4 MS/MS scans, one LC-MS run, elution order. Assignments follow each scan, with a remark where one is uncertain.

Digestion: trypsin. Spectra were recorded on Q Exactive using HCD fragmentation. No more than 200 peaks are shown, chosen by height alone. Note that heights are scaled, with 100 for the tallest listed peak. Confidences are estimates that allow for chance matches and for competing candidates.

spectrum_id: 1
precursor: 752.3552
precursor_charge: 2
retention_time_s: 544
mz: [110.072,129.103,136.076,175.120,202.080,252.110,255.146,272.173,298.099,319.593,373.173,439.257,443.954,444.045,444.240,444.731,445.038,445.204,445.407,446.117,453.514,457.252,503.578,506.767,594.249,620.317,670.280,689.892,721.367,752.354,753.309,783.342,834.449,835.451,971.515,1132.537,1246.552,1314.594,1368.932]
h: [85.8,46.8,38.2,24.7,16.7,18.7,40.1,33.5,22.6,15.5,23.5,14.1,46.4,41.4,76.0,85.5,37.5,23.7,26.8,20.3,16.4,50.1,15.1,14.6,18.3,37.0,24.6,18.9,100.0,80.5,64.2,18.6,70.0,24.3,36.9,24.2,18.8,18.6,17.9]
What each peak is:
- y1 +R, 175.120
- y2 +P, 272.173
- y4 +GQ, 457.252
- y5 +Y, 620.317
- y6 +T, 721.367
- y7 +L, 834.449
- y8 +H, 971.515
- b3 +KED, 373.173
- b6 +C(cam)HL, 783.342
- y2-NH3, 255.146
- precursor²⁺, 752.354
- internal-C(cam)H, 298.099
- immonium H, 110.072
- immonium Y, 136.076
- y7 M+1, 835.451
Peptide matches:
  KEDC(cam)HLTYGQPR: 99%
Modified residues: carbamidomethylation on C4
Precursor error: +1.5 ppm

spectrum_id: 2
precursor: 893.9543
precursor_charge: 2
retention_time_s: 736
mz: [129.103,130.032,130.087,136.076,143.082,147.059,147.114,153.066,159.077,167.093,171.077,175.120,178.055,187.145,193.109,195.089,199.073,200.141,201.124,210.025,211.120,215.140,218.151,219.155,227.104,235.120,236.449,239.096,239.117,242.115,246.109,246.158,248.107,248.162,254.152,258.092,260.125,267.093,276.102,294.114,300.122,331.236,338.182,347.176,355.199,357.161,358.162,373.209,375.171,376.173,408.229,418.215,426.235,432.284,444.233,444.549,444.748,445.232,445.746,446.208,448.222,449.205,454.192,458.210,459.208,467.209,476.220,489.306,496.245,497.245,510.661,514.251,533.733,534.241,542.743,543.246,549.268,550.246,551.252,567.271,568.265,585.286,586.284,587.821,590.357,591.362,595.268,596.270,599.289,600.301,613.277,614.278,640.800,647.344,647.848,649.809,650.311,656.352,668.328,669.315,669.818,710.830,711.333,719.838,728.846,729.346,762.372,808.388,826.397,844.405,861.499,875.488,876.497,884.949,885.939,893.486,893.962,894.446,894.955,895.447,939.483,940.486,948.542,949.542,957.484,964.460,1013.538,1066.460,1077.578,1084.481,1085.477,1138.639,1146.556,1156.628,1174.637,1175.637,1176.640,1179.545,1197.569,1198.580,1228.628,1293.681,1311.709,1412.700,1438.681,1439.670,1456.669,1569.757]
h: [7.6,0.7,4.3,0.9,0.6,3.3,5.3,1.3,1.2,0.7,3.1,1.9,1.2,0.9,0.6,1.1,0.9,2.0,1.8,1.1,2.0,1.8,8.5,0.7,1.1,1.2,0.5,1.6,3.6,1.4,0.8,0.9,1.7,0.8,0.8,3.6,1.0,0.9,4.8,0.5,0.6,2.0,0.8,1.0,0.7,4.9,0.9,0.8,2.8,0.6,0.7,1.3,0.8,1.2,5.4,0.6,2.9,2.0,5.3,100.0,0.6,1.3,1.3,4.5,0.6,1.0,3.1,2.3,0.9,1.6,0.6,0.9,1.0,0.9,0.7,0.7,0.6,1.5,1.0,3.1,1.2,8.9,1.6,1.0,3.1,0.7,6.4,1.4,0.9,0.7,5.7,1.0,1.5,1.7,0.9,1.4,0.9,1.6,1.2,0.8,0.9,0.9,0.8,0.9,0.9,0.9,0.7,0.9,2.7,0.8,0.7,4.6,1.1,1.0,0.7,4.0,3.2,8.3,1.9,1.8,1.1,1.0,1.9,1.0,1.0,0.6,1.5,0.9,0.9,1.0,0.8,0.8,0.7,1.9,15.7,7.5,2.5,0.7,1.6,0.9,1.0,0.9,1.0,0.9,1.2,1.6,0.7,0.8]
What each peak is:
- y1 +K, 147.114
- y2 +A, 218.151
- y3 +I, 331.236
- y4 +T, 432.284
- y5 +G, 489.306
- y6 +T, 590.357
- y10, 948.542
- y11 +E, 1077.578
- y12 +P, 1174.637
- y12²⁺, 587.821
- y13 +H, 1311.709
- y13²⁺, 656.352
- b2 +C(pam)T, 276.102
- b3 +V, 375.171
- b4 +T, 476.220
- b5 +H, 613.277
- b10, 1084.481
- b10²⁺, 542.743
- b11 +L, 1197.569
- b11²⁺, 599.289
- b12²⁺ +T, 649.809
- b14 +GT, 1456.669
- b14²⁺, 728.846
- b15 +I, 1569.757
- y1-H2O, 129.103
- y1-NH3, 130.087
- y2-H2O, 200.141
- y2-NH3, 201.124
- y12-H2O, 1156.628
- y13-H2O, 1293.681
- y13-H2O²⁺, 647.344
- b2-H2O, 258.092
- b3-H2O, 357.161
- b4-H2O, 458.210
- b5-H2O, 595.268
- b10-H2O, 1066.460
- b10-H2O²⁺, 533.733
- b11-H2O, 1179.545
- b12-H2O²⁺, 640.800
- b13-H2O²⁺, 669.315
- b14-H2O, 1438.681
- b14-H2O²⁺, 719.838
- a1, 147.059
- a2, 248.107
- a3, 347.176
- a4, 448.222
- a5, 585.286
- precursor-H2O²⁺, 884.949
- precursor²⁺, 893.962
- internal-TGT-H2O, 242.115
- internal-SGT, 246.109
- internal-TGT, 260.125
- internal-VTH, 338.182
- internal-GTLT, 373.209
- y2 M+1, 219.155
- b3-H2O M+1, 358.162
- b3 M+1, 376.173
- b10²⁺ M+1, 543.246
- a5 M+1, 586.284
- y6 M+1, 591.362
- b5-H2O M+1, 596.270
- b5 M+1, 614.278
- y13-H2O²⁺ M+1, 647.848
- b12²⁺ M+1, 650.311
- b13-H2O²⁺ M+1, 669.818
- b14²⁺ M+1, 729.346
- y10 M+1, 949.542
- b10 M+1, 1085.477
- y12 M+1, 1175.637
- y12 M+2, 1176.640
- b11 M+1, 1198.580
Peptide matches:
  C(pam)TVTHPESGTLTGTIAK: 75%

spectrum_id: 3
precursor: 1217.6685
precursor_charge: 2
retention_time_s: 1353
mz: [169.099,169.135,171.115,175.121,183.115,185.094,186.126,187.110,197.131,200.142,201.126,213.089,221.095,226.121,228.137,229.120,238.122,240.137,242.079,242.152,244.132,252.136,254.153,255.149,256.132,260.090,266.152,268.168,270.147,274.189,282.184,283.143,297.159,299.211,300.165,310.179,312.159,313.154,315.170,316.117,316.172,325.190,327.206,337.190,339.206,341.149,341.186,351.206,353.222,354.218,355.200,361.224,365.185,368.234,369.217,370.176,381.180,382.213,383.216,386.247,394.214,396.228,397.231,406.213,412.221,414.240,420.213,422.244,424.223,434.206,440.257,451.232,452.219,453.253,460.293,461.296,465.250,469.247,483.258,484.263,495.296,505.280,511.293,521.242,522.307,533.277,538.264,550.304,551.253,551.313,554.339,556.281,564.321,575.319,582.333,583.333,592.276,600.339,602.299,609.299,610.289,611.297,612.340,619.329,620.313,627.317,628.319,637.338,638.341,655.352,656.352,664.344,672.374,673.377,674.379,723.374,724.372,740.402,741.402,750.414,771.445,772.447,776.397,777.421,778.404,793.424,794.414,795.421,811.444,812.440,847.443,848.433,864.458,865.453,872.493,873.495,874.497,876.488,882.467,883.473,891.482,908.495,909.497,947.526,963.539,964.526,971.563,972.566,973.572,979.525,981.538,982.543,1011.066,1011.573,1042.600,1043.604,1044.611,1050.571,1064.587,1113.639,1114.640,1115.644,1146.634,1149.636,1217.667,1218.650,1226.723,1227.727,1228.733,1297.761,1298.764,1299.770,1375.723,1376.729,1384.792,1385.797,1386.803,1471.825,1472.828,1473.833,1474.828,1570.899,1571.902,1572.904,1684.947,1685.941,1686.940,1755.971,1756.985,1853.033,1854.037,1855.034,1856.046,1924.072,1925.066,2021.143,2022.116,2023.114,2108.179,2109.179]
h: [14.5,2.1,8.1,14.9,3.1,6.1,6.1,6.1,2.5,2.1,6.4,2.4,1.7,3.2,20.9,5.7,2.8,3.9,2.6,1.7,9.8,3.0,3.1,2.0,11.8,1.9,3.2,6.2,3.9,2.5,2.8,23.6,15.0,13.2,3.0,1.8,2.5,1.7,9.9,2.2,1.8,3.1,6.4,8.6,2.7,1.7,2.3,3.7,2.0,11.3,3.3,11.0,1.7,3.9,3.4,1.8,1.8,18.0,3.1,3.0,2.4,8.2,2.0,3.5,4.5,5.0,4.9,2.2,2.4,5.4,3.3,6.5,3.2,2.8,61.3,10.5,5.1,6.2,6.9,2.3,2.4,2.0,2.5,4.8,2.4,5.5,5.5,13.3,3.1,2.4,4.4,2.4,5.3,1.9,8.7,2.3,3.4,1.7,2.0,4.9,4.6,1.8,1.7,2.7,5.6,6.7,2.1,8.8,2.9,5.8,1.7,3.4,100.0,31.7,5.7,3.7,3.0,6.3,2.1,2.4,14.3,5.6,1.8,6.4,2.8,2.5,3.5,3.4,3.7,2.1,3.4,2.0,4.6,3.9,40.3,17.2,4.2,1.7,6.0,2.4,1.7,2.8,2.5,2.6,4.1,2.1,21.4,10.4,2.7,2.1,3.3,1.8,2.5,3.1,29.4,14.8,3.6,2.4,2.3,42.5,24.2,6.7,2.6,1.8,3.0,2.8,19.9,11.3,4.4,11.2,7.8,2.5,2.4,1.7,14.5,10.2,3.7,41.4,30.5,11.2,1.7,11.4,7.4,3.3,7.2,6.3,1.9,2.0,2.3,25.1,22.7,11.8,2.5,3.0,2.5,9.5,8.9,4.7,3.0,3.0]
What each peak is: no ion series assigned
Peptide matches: unassigned

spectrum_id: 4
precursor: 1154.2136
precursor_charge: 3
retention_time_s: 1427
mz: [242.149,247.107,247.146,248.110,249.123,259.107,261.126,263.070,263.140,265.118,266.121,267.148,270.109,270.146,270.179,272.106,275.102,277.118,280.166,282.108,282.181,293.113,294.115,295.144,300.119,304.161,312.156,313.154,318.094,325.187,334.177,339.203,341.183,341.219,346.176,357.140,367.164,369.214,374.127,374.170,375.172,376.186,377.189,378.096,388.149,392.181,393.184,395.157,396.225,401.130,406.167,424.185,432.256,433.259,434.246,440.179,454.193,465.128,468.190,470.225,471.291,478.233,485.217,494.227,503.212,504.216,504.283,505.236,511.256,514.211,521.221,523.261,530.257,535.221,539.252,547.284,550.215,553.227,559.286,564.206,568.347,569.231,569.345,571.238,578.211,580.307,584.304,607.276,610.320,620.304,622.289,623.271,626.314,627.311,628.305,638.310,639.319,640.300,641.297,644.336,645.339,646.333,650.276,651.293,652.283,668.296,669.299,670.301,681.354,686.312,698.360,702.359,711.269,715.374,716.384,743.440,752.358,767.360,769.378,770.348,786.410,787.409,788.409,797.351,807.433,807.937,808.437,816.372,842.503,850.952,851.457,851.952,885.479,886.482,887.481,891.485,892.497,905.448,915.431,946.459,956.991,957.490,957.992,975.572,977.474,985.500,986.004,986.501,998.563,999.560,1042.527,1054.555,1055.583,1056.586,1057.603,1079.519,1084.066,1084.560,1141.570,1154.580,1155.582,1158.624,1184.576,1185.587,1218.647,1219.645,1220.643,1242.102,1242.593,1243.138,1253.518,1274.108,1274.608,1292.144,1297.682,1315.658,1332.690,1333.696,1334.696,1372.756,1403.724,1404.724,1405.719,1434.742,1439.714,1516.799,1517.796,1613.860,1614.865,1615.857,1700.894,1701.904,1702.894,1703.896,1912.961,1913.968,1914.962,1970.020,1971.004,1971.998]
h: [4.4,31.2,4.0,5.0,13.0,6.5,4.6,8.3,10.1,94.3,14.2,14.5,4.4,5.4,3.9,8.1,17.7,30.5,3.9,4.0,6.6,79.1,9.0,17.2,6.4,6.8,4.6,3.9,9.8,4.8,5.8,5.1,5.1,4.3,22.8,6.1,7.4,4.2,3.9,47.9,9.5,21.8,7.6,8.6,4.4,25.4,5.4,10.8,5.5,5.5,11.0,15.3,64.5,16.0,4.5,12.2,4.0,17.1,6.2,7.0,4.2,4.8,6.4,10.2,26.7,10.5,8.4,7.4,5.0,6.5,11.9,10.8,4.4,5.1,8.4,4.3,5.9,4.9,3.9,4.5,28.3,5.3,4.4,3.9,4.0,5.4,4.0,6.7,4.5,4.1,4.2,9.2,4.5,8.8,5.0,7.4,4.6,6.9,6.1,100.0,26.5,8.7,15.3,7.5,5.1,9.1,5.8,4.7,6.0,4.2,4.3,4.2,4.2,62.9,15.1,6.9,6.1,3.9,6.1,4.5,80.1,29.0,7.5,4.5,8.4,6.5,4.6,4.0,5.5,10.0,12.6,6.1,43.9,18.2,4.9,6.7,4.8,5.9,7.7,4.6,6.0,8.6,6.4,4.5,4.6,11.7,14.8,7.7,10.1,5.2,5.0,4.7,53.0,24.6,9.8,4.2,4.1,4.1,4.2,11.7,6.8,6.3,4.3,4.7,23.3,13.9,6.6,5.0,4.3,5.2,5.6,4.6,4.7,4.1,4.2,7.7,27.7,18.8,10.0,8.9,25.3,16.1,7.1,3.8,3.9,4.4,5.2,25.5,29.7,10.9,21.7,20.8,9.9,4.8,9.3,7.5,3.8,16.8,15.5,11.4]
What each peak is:
- y2 +ER, 304.161
- y3 +K, 432.256
- y4 +D, 547.284
- y5 +P, 644.336
- y6 +A, 715.374
- y7 +A, 786.410
- y8 +V, 885.479
- y9 +L, 998.563
- y10 +G, 1055.583
- y11 +Y, 1218.647
- y12 +N, 1332.690
- y13 +A, 1403.724
- y14 +L, 1516.799
- y15 +P, 1613.860
- y15²⁺, 807.433
- y16 +S, 1700.894
- y16²⁺, 850.952
- y18 +PD, 1912.961
- y18²⁺, 956.991
- y19²⁺ +G, 985.500
- b2 +EY, 293.113
- b3 +V, 392.181
- b4 +E, 521.221
- b5 +F, 668.296
- y4-NH3, 530.257
- y5-NH3, 627.311
- y7-NH3, 769.378
- y12-NH3, 1315.658
- b2-H2O, 275.102
- b3-H2O, 374.170
- b4-H2O, 503.212
- b5-H2O, 650.276
- b6-H2O, 797.351
- a2, 265.118
- a5, 640.300
- internal-VAA, 242.149
- internal-FV, 247.146
- internal-EF-CO, 249.123
- internal-EF-H2O, 259.107
- internal-YV, 263.140
- internal-FF-CO, 267.148
- internal-GPD, 270.109
- internal-GLV, 270.179
- internal-EF, 277.118
- internal-PDS-H2O, 282.108
- internal-PLA, 282.181
- internal-FF, 295.144
- internal-PDS, 300.119
- internal-FVS, 334.177
- internal-VAAP, 339.203
- internal-PDK, 341.183
- internal-GLVA, 341.219
- internal-GPDS, 357.140
- internal-SPLA, 369.214
- internal-VEF, 376.186
- internal-PLAN, 396.225
- internal-EFF, 424.185
- internal-PDKE, 470.225
- internal-YVEF, 539.252
- internal-PLANY, 559.286
- a2 M+1, 266.121
- b2 M+1, 294.115
- b3-H2O M+1, 375.172
- internal-VEF M+1, 377.189
- b3 M+1, 393.184
- y3 M+1, 433.259
- b4-H2O M+1, 504.216
- y5 M+1, 645.339
- b5 M+1, 669.299
- b5 M+2, 670.301
- y7 M+1, 787.409
- y7 M+2, 788.409
- y15²⁺ M+1, 807.937
- y15²⁺ M+2, 808.437
- y16²⁺ M+1, 851.457
- y16²⁺ M+2, 851.952
- y8 M+1, 886.482
- y8 M+2, 887.481
- y18²⁺ M+1, 957.490
- y18²⁺ M+2, 957.992
- y19²⁺ M+1, 986.004
- y19²⁺ M+2, 986.501
- y9 M+1, 999.560
- y10 M+1, 1056.586
- y11 M+1, 1219.645
- y11 M+2, 1220.643
- y12 M+1, 1333.696
- y12 M+2, 1334.696
- y13 M+1, 1404.724
- y13 M+2, 1405.719
- y14 M+1, 1517.796
- y15 M+1, 1614.865
- y15 M+2, 1615.857
- y16 M+1, 1701.904
- y16 M+2, 1702.894
- y16 M+3, 1703.896
- y18 M+1, 1913.968
- y18 M+2, 1914.962
Peptide matches:
  EYVEFFVSDEMIGPDSPLANYGLVAAPDKER as its M+2 isotope: 90%
Modified residues: none